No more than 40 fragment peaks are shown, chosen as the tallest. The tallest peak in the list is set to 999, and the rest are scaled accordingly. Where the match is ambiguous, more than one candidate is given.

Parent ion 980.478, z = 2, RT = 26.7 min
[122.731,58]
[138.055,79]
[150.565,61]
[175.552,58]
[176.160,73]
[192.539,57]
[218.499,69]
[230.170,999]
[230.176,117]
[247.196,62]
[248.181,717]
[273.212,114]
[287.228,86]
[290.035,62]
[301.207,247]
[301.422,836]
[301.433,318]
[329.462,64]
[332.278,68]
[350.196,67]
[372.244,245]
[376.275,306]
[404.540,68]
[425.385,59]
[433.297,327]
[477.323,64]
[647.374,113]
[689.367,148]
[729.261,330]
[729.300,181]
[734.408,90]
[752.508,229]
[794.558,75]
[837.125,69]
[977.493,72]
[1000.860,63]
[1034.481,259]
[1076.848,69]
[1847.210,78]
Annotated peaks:
  230.17 cleaved tag
  273.21 a1
  301.21 b1
  372.24 b2
  376.28 y1
  433.30 y2
  647.37 y4-CH4SO
  689.37 b5
  734.41 y5-CH4SO
  977.49 y7-CH4SO
  1034.48 b8
Candidates, best first: {"[TMT6plex]-AATSETEDQSM[Oxidation]MGK[TMT6plex]": "45%", "[TMT6plex]-AATSETEDQSMM[Oxidation]GK[TMT6plex]": "40%"}
From protein: Potassium voltage-gated channel subfamily KQT member 3 (Kcnq3, Q8K3F6)
Location: 609-622
Taxon: Mus musculus
Measured neutral mass: 1958.941 Da

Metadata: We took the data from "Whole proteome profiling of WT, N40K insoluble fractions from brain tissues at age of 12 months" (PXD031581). Source organism: Mus musculus. Sample details: run type: fraction series; material: hippocampus; time: 12 months of age; extract: RIPA-insoluble fraction (8 M urea, 2% SDS); tmt mix: wild type and N40K transgenic; fraction: 28. The proteins were cleaved with trypsin. For these measurements the instrument was Q Exactive HF and fragmentation was done by HCD.